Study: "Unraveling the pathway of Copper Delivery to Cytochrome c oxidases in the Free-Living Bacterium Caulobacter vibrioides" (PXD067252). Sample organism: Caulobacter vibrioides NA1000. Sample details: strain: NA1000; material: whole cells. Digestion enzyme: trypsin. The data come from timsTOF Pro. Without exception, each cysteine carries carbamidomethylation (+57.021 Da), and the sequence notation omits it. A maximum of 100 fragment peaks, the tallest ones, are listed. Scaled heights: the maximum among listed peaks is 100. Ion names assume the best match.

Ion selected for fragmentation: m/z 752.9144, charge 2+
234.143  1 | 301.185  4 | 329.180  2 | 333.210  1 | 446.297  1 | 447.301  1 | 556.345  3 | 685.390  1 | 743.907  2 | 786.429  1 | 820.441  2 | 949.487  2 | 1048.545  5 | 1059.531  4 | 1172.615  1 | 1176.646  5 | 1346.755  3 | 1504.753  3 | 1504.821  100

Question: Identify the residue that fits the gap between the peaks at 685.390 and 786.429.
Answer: Gap: 101.039 | Match: threonine (T) | Residue mass: 101.048

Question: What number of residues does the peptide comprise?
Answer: Its length is 15 residues.

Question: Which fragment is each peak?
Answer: y2+ +SK (234.143), y3+ +V (333.210), y4+ +L (446.297), y8+ (820.441), y9+ +E (949.487), y10+ +V (1048.545), y11+ +K (1176.646), y13+ +GI (1346.755), b4+ (329.180), b6+ +KV (556.345), b7+ +E (685.390), b8+ +T (786.429), b11+ +ASD (1059.531), b12+ +L (1172.615), a4+ (301.185), p-H2O++ (743.907), p+ (1504.821)

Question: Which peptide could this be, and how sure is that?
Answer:
  SAGIKVETASDLVSK | 99%

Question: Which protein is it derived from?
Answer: Electron transfer flavoprotein subunit beta (CCNA_00764, A0A0H3C4K0), residues 227 to 241.

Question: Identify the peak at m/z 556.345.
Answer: Ion b6+ is the peak at m/z 556.345: the first 6 residues (SAGIKV), charge 1+.